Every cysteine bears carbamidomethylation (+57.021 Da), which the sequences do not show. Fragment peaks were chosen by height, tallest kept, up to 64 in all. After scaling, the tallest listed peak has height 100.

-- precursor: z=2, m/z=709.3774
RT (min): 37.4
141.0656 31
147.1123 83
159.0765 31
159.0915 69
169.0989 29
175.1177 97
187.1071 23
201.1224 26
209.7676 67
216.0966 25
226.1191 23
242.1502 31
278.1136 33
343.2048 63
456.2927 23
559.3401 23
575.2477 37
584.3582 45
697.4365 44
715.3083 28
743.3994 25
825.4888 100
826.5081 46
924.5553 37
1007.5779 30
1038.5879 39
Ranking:
* ESYNVQLQLPAR | 0.99
Modifications: none; Molecular formula: C62H100N18O20; Calculated mass: 1416.7361 Da; Error: +2.9 ppm; Matched intensity: 50%; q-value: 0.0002; Protein: Nidogen-2 (NID2, Q14112); Residues: 213-224; Protein's organism: Homo sapiens; Precursor neutral mass: 1416.740 Da; Residues whose order the peaks leave open: E1-Y3, P10-A11
What each peak is:
825.4888,y7
175.1177,y1
343.2048,y3
584.3582,y5
697.4365,y6
1038.5879,y9
575.2477,b5-18
924.5553,y8
278.1136,internal YN
242.1502,internal QL
456.2927,y4

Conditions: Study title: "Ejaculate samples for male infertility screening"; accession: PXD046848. The sample under study is from Homo sapiens. The sample: material: seminal plasma; clinical group: healthy normozoospermic fertile. The proteins were cleaved with trypsin. MS used: Q Exactive HF.